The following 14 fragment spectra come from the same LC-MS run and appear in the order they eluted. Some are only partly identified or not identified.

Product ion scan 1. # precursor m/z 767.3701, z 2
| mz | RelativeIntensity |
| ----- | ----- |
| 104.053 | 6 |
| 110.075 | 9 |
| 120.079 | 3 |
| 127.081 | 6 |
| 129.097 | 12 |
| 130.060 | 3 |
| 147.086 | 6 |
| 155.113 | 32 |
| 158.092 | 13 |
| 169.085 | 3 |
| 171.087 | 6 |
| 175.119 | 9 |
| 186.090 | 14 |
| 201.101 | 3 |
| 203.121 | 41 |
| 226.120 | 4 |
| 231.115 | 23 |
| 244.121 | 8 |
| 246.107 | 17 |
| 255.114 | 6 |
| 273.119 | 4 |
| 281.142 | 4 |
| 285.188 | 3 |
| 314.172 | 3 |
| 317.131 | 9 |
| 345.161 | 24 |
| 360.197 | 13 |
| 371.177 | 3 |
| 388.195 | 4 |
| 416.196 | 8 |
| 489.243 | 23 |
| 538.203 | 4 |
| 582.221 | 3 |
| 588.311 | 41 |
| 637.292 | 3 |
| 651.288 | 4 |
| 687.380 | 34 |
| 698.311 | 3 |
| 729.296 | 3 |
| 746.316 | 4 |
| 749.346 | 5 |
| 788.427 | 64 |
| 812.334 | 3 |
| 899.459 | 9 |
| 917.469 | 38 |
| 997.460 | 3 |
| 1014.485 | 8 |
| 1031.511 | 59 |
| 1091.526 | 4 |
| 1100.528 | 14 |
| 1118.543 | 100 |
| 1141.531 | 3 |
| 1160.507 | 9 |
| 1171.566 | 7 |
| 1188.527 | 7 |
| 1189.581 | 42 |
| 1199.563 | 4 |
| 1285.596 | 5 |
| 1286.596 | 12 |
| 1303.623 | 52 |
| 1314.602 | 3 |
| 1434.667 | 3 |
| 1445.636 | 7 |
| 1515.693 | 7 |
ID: VMNASNETVVENAR - 0.99
Calculated mass: 1532.7253 Da; Matched intensity: 73%; Observed mass: 1532.726 Da
Ion assignments: {"y1": 175.119, "y3": 360.197, "y4": 489.243, "y5": 588.311, "y6": 687.380, "y7": 788.427, "y8": 917.469, "y9": 1031.511, "y10": 1118.543, "y11": 1189.581, "y12": 1303.623, "y13": 1434.667, "b2": 231.115, "b3": 345.161, "b4": 416.196, "b7": 746.316, "y1-NH3": 158.092, "y8-H2O": 899.459, "y9-NH3": 1014.485, "y10-H2O": 1100.528, "y11-H2O": 1171.566, "y12-NH3": 1286.596, "a2": 203.121, "int. NAS": 273.119, "Imm-M": 104.053}

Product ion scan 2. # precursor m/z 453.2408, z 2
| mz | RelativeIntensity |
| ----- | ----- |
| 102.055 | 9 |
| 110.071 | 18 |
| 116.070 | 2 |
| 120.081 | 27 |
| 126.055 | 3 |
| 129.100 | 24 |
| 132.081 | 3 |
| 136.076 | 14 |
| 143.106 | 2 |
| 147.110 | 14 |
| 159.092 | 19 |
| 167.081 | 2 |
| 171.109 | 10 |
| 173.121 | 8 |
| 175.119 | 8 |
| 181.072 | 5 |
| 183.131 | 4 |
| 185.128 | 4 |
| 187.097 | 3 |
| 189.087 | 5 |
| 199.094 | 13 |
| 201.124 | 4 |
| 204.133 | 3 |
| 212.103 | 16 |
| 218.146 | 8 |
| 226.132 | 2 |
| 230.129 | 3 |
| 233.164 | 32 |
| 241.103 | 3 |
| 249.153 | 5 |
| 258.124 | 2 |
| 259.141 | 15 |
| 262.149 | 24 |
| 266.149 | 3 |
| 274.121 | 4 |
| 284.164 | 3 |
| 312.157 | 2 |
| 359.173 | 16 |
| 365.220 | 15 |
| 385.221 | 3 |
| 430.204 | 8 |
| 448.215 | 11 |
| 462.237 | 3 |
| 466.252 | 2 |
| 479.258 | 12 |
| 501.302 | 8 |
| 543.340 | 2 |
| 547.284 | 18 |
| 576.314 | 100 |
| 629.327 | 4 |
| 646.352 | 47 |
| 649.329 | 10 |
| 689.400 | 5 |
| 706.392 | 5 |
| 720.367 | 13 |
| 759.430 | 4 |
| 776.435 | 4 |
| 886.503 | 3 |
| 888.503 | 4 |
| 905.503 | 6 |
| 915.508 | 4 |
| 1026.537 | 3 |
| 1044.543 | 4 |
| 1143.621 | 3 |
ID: ESIPNFAK - 0.99
Calculated mass: 904.4654 Da; Matched intensity: 35%; Observed mass: 904.467 Da
Ion assignments: {"y1": 147.110, "y2": 218.146, "y3": 365.220, "y4": 479.258, "y5": 576.314, "y6": 689.400, "y7": 776.435, "y2-NH3": 201.124, "y4-NH3": 462.237, "b3-H2O": 312.157, "a1": 102.055, "a2": 189.087, "int. PNF": 359.173, "Imm-F": 120.081}

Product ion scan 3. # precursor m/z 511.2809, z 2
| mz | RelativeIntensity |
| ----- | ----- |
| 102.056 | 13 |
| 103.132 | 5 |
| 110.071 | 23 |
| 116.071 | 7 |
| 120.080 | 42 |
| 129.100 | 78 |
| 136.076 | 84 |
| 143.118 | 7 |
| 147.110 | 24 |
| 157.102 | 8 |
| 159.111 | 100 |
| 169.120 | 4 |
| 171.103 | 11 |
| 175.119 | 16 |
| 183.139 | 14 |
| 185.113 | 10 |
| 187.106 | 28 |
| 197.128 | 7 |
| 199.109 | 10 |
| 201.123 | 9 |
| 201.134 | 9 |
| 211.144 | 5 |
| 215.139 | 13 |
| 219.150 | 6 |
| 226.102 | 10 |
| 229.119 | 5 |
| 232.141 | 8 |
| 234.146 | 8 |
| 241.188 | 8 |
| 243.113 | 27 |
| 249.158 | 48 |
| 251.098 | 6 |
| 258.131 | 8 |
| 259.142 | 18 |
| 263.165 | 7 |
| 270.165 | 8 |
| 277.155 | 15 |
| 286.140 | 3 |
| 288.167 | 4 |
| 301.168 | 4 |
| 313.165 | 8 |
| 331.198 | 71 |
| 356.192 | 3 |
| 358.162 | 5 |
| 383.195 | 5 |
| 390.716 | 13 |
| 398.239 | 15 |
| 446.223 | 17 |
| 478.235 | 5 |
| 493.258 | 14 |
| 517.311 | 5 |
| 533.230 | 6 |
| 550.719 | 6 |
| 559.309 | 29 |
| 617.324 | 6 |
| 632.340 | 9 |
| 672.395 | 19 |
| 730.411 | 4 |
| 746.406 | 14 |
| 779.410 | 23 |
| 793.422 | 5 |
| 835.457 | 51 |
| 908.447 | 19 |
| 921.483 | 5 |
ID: SVYIIDPSK - 0.99
Calculated mass: 1020.5492 Da; Matched intensity: 47%; Observed mass: 1020.547 Da
Ion assignments: {"y1": 147.110, "y2": 234.146, "y3": 331.198, "y4": 446.223, "y5": 559.309, "y6": 672.395, "y7": 835.457, "b2": 187.106, "a2": 159.111, "int. ID-CO": 201.123, "int. ID": 229.119, "int. YI-CO": 249.158, "int. YI": 277.155, "Imm-Y": 136.076}

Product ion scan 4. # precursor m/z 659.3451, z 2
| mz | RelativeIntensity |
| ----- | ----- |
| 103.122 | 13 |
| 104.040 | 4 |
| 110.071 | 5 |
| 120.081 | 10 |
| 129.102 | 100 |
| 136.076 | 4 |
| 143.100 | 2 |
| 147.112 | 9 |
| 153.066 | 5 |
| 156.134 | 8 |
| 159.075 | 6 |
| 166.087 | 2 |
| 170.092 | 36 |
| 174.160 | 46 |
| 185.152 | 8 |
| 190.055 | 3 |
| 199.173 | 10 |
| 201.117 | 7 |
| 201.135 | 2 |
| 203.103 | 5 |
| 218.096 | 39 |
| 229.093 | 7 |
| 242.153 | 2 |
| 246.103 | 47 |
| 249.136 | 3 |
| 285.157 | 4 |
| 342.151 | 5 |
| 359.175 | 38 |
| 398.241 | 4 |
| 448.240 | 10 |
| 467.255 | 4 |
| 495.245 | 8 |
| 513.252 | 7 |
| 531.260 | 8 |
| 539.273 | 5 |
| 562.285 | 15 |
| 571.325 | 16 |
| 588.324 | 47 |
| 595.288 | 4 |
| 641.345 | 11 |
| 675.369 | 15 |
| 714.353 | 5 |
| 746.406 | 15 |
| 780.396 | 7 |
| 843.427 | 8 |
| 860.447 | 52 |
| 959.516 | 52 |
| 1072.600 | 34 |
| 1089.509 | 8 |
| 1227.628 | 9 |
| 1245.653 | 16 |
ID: NMLVNALNSDVK - 0.99
Calculated mass: 1316.6758 Da; Matched intensity: 51%; Observed mass: 1316.676 Da
Ion assignments: {"y1": 147.112, "y4": 448.240, "y5": 562.285, "y6": 675.369, "y7": 746.406, "y8": 860.447, "y9": 959.516, "y10": 1072.600, "b3": 359.175, "y1-H2O": 129.102, "y8-NH3": 843.427, "b3-NH3": 342.151, "a2": 218.096, "int. VNA": 285.157, "int. LVNA": 398.241}

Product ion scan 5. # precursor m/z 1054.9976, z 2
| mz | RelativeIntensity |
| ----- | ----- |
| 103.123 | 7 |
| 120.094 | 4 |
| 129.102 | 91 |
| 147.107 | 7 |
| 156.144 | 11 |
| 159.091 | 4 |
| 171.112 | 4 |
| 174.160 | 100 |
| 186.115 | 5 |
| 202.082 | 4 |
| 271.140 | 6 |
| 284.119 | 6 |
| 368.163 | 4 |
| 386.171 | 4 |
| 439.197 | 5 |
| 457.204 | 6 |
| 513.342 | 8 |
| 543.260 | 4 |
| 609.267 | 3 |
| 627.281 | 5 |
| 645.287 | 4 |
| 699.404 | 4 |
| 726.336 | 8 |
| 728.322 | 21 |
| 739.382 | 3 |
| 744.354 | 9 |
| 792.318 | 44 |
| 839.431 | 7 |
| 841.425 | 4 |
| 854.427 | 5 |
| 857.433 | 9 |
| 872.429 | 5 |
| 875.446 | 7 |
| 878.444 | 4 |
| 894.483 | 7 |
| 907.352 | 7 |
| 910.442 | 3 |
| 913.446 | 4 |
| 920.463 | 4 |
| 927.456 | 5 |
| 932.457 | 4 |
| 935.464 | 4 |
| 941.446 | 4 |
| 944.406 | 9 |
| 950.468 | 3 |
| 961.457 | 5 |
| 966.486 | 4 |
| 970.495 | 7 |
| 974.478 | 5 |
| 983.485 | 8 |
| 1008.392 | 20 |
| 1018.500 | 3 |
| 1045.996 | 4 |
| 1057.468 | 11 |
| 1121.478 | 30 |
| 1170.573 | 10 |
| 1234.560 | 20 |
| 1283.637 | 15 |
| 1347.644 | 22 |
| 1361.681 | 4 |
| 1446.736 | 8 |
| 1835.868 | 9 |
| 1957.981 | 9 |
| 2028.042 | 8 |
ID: SNTTASTVLIITDPM[Oxidation]ERDE - 0.90
Calculated mass: 2107.9943 Da; Matched intensity: 34%; Observed mass: 2107.981 Da
Ion assignments: {"y6": 792.318, "y7": 907.352, "y8": 1008.392, "y9": 1121.478, "y10": 1234.560, "y11": 1347.644, "b2": 202.082, "b9": 875.446, "y6-CH4SO": 728.322, "y10-NH3++": 609.267, "y11-CH4SO": 1283.637, "b4-H2O": 386.171, "b5-H2O": 457.204, "b7-H2O": 645.287, "b8-H2O": 744.354, "b9-H2O": 857.433, "parent-H2O++": 1045.996}

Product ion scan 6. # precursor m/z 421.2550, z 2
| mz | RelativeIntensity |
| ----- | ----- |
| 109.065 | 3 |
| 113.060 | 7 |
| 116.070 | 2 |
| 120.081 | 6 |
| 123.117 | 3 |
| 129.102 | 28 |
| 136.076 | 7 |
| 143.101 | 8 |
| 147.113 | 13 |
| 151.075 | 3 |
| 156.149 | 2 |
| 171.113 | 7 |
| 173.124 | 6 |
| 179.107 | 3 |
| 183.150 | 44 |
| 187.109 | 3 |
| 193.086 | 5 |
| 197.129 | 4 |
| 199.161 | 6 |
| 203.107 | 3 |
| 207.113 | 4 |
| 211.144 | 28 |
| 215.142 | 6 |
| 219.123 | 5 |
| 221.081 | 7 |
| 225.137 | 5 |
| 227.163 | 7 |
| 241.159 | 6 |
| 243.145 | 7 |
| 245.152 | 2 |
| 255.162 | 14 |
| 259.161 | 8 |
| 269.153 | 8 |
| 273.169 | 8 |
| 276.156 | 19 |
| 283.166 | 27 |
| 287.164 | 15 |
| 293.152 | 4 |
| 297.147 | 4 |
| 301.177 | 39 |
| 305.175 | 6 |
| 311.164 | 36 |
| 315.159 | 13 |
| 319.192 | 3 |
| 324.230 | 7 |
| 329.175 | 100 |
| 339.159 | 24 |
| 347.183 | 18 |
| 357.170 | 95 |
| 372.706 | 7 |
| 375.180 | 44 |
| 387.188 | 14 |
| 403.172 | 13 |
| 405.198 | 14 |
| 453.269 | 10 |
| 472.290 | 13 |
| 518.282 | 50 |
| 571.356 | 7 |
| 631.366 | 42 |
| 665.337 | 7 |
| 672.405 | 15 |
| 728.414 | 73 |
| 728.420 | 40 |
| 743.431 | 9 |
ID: LPLEIEK - 0.30 or LPLELEK - 0.30 or IPIELEK - 0.30
Leucine and isoleucine cannot be told apart here.
Observed mass: 840.495 Da
Ion assignments, assuming the first: {"y1": 147.113, "y2": 276.156, "y4": 518.282, "y5": 631.366, "y6": 728.420, "b2": 211.144, "b3": 324.230, "b4": 453.269, "y1-H2O": 129.102, "a2": 183.150}

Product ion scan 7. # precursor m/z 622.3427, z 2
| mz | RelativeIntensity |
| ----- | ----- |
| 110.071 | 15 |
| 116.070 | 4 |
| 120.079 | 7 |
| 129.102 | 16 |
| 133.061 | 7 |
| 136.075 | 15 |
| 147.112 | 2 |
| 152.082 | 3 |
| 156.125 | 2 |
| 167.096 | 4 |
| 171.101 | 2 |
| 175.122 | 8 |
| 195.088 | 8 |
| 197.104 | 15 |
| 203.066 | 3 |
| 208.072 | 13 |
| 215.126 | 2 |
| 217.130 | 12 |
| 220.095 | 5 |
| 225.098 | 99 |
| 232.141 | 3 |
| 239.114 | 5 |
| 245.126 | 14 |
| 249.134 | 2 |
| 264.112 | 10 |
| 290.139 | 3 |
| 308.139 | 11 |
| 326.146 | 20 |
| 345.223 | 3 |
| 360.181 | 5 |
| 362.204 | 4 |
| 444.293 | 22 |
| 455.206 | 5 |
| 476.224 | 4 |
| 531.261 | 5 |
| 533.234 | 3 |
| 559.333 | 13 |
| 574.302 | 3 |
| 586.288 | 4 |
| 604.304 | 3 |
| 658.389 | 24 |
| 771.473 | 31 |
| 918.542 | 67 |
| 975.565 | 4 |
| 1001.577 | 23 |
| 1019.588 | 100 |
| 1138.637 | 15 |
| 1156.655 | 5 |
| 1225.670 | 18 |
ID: SHTFLVDVLGR - 0.99
Calculated mass: 1242.6721 Da; Matched intensity: 71%; Observed mass: 1242.671 Da
Ion assignments: {"y1": 175.122, "y2": 232.141, "y3": 345.223, "y4": 444.293, "y6": 658.389, "y7": 771.473, "y8": 918.542, "y9": 1019.588, "y10": 1156.655, "b2": 225.098, "b3": 326.146, "y9-H2O": 1001.577, "y10-H2O": 1138.637, "b3-H2O": 308.139, "b4-H2O": 455.206, "a2": 197.104, "int. HT": 239.114, "Imm-H": 110.071, "Imm-F": 120.079}

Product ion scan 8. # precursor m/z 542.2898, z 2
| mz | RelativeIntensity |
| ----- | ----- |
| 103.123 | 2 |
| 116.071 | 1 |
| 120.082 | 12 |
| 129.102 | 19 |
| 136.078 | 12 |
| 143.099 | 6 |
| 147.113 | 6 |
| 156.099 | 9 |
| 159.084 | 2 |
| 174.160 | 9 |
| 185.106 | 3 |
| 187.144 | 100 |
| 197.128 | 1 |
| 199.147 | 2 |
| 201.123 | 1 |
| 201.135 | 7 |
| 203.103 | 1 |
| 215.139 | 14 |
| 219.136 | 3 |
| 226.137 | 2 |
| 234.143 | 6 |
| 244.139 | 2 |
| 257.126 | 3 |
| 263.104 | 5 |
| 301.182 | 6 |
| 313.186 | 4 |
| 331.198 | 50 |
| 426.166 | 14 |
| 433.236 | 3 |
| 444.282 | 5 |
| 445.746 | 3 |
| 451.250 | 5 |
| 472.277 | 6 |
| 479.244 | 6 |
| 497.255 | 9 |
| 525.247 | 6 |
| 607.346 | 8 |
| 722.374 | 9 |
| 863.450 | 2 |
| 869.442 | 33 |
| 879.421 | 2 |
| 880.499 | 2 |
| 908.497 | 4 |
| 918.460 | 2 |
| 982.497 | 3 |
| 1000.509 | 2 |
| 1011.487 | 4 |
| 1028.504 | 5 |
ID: TIFDYLPSK - 0.99
Calculated mass: 1082.5648 Da; Matched intensity: 71%; Observed mass: 1082.565 Da
Ion assignments: {"y1": 147.113, "y2": 234.143, "y3": 331.198, "y4": 444.282, "y5": 607.346, "y6": 722.374, "y7": 869.442, "b2": 215.139, "y1-H2O": 129.102, "y3-H2O": 313.186, "b2-H2O": 197.128, "a2": 187.144, "int. FD": 263.104, "int. FDY": 426.166, "Imm-F": 120.082, "Imm-Y": 136.078}

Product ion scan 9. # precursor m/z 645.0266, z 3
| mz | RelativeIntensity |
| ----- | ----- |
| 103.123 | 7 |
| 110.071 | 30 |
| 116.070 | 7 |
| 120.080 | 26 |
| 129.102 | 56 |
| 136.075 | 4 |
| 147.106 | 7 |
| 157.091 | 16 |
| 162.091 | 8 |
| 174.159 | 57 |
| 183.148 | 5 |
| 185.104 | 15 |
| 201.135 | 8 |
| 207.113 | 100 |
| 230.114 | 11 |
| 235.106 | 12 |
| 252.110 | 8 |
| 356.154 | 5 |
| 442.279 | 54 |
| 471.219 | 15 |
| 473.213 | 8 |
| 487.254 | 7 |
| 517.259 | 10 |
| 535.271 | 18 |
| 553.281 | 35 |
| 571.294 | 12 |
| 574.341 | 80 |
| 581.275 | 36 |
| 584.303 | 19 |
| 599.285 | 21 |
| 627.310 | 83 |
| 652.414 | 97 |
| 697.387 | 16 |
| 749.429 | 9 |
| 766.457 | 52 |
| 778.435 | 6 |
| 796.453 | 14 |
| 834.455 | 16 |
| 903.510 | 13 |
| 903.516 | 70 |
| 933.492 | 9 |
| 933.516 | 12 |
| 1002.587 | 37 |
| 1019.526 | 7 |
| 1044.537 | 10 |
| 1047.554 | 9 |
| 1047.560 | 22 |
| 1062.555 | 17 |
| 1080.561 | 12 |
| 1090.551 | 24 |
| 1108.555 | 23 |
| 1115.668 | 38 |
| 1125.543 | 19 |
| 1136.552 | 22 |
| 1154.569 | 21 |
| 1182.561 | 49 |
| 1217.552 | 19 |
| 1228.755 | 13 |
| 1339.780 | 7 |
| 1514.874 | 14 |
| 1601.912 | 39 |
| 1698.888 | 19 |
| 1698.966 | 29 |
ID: SFPSGTQILVHNPIPLGR - 0.99
Calculated mass: 1932.0581 Da; Matched intensity: 44%; Observed mass: 1932.058 Da
Ion assignments: {"y4": 442.279, "y6": 652.414, "y7": 766.457, "y8": 903.516, "y9": 1002.587, "y10": 1115.668, "y11": 1228.755, "y14": 1514.874, "y15": 1601.912, "y16": 1698.966, "b2": 235.106, "y7-NH3": 749.429, "y12-NH3": 1339.780, "a2": 207.113, "int. TQ": 230.114, "int. HN": 252.110, "int. PSGTQ": 471.219, "int. PSGTQI": 584.303, "Imm-H": 110.071, "Imm-F": 120.080}

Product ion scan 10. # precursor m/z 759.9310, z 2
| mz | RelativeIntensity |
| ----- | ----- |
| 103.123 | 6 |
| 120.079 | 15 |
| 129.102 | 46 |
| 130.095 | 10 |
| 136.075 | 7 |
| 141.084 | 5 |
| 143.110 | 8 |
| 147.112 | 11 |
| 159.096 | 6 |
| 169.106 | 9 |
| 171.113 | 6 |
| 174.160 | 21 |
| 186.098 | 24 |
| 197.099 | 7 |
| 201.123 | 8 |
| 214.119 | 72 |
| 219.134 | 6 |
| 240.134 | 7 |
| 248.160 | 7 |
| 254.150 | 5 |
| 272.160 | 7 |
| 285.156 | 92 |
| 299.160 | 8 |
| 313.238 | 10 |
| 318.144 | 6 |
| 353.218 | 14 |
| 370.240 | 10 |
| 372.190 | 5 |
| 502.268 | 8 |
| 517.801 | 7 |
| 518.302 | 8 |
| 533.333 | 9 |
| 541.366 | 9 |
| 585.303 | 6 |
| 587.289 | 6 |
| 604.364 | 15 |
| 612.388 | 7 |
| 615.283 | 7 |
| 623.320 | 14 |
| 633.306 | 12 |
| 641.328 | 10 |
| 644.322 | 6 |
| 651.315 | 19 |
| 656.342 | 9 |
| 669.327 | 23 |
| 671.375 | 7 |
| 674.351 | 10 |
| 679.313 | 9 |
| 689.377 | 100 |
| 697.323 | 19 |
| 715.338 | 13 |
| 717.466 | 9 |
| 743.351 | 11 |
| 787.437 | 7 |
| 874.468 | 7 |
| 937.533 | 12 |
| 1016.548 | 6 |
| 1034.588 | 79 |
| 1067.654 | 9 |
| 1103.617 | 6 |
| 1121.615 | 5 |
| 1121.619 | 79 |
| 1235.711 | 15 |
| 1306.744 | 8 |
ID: VNAISPGYIATALTK - 0.99
Calculated mass: 1517.8453 Da; Matched intensity: 47%; Observed mass: 1517.847 Da
Ion assignments: {"y1": 147.112, "y2": 248.160, "y5": 533.333, "y6": 604.364, "y9": 937.533, "y10": 1034.588, "y10++": 517.801, "y11": 1121.619, "b2": 214.119, "b3": 285.156, "y1-H2O": 129.102, "y11-H2O": 1103.617, "int. AIS-H2O": 254.150, "int. AIS": 272.160, "int. PGY": 318.144, "int. PGYIA": 502.268, "Imm-Y": 136.075, "y10++ 13C": 518.302}

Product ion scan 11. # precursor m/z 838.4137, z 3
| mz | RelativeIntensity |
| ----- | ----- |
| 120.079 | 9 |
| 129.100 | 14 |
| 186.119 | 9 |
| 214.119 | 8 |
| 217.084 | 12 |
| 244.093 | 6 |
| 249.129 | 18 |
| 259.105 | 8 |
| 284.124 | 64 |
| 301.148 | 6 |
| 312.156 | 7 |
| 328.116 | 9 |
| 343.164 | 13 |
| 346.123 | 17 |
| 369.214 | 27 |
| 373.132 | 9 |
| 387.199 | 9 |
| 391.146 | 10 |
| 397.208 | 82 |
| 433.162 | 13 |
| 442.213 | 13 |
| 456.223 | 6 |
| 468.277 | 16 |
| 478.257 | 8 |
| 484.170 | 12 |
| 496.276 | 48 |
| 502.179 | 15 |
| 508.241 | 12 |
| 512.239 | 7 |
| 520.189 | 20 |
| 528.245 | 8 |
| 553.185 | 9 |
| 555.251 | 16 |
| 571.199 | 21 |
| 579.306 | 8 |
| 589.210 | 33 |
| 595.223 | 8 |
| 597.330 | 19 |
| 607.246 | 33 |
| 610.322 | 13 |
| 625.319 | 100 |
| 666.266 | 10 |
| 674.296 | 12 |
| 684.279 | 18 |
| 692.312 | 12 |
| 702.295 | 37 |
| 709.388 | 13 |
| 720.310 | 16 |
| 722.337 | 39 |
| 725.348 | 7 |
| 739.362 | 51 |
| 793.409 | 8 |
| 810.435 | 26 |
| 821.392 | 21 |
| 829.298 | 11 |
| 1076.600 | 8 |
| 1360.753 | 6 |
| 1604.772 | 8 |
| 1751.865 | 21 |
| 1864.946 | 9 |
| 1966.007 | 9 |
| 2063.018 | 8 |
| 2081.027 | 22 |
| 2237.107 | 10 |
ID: EFGVDTIFEDFHYEEKPLVAK - 0.90
Calculated mass: 2512.2162 Da; Matched intensity: 9%; Observed mass: 2512.219 Da
Ion assignments: {"y9": 1076.600, "y14": 1751.865, "y15": 1864.946, "y16": 1966.007, "y17": 2081.027, "y19": 2237.107, "y17-H2O": 2063.018, "b2-H2O": 259.105, "Imm-F": 120.079}

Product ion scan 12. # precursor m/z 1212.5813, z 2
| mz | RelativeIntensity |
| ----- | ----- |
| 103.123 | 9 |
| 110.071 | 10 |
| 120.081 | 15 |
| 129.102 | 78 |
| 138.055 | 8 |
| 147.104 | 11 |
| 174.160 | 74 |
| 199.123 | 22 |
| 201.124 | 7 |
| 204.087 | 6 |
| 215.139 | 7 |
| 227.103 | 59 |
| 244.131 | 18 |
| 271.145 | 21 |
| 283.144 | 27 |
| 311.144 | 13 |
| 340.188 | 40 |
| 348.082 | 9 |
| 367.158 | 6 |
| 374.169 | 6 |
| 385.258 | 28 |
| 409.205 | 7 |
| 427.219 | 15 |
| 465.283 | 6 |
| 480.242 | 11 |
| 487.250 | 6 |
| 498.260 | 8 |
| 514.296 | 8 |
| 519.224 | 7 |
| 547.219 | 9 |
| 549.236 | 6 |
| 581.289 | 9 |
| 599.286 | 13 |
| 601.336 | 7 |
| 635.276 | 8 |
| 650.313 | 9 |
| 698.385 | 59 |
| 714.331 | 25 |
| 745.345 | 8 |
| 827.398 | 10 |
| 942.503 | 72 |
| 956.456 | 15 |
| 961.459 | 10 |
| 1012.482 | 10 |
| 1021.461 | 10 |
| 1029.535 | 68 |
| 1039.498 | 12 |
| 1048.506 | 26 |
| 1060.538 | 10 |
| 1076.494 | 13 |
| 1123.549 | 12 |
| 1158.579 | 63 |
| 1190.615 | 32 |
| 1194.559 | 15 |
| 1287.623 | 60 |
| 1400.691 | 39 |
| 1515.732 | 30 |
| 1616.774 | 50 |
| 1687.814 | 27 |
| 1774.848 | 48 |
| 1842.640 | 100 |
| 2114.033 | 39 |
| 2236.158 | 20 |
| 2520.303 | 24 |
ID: YFPELSATDLEESPFPSEPLR - 0.99
Calculated mass: 2423.1533 Da; Matched intensity: 54%; Observed mass: 2423.148 Da
Ion assignments: {"y3": 385.258, "y4": 514.296, "y5": 601.336, "y6": 698.385, "y8": 942.503, "y9": 1029.535, "y10": 1158.579, "y11": 1287.623, "y12": 1400.691, "y13": 1515.732, "y14": 1616.774, "y15": 1687.814, "y16": 1774.848, "y19": 2114.033, "b2": 311.144, "b5": 650.313, "y19-H2O++": 1048.506, "b4-H2O": 519.224, "a2": 283.144, "int. LS": 201.124, "int. PE": 227.103, "int. PEL": 340.188, "int. FPE": 374.169, "int. PELS": 427.219, "Imm-F": 120.081}

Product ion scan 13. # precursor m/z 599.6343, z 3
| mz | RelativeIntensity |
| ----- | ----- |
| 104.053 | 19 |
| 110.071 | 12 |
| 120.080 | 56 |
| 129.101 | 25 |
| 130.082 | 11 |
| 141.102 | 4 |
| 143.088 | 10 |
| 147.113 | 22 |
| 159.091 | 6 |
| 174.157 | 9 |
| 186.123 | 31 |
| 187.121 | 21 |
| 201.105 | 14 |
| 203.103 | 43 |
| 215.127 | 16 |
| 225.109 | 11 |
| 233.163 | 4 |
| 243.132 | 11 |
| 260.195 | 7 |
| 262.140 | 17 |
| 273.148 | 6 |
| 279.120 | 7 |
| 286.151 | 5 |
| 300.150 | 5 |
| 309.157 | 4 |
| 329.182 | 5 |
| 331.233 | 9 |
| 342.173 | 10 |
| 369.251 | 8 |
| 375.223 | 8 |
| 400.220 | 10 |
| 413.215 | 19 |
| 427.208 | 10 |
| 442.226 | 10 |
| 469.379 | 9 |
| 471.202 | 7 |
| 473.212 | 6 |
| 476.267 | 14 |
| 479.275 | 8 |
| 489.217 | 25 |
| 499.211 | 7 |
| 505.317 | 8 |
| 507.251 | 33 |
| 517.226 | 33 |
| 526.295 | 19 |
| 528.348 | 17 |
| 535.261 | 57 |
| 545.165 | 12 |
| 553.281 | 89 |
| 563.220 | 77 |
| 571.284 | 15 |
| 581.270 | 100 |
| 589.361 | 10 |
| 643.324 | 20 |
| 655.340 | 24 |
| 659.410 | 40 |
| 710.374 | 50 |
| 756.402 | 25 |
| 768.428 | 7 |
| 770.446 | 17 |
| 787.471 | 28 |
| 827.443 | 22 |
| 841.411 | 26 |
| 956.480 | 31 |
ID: TLSHGFLAEMFSTLDK - 0.99
Calculated mass: 1795.8815 Da; Matched intensity: 31%; Observed mass: 1795.881 Da
Ion assignments: {"y1": 147.113, "y2": 262.140, "y3": 375.223, "y4": 476.267, "y6": 710.374, "y7": 841.411, "b6": 643.324, "b7": 756.402, "b8": 827.443, "b9": 956.480, "y1-H2O": 129.101, "y5-H2O++": 273.148, "b10-H2O++": 535.261, "Imm-M": 104.053, "Imm-H": 110.071, "Imm-F": 120.080}

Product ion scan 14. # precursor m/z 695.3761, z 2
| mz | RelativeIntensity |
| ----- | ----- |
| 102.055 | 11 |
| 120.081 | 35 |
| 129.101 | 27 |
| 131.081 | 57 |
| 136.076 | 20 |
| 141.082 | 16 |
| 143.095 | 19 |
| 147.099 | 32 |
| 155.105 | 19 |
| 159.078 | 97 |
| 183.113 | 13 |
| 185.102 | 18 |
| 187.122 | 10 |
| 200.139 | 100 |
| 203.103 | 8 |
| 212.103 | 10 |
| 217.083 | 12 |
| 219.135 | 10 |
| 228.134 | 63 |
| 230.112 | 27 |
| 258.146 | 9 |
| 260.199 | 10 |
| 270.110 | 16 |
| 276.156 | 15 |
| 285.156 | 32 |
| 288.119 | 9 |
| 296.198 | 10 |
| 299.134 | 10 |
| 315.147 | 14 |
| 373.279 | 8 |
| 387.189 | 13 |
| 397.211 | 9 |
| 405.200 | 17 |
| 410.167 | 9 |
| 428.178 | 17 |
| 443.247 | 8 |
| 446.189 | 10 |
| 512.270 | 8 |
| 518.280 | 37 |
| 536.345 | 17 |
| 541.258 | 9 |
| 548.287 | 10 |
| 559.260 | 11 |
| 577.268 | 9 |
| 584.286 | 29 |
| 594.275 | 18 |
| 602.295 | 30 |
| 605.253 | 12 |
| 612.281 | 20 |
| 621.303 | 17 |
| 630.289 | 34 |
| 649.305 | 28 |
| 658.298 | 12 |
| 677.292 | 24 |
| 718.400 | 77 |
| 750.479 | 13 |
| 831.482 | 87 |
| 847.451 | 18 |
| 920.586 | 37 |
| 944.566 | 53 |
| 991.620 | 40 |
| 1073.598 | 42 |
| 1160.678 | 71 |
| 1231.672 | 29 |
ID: SAASEILSILEEK - 0.99
Calculated mass: 1388.7399 Da; Matched intensity: 43%; Observed mass: 1388.738 Da
Ion assignments: {"y2": 276.156, "y3": 405.200, "y4": 518.280, "y6": 718.400, "y7": 831.482, "y8": 944.566, "y9": 1073.598, "y11": 1231.672, "b2": 159.078, "b3": 230.112, "b5": 446.189, "y1-H2O": 129.101, "y2-H2O": 258.146, "y3-H2O": 387.189, "b3-H2O": 212.103, "b4-H2O": 299.134, "b5-H2O": 428.178, "b6-H2O": 541.258, "a2": 131.081, "int. ASE-H2O": 270.110, "int. ASE": 288.119, "int. SEIL": 443.247, "Imm-E": 102.055}

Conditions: Enzyme: trypsin.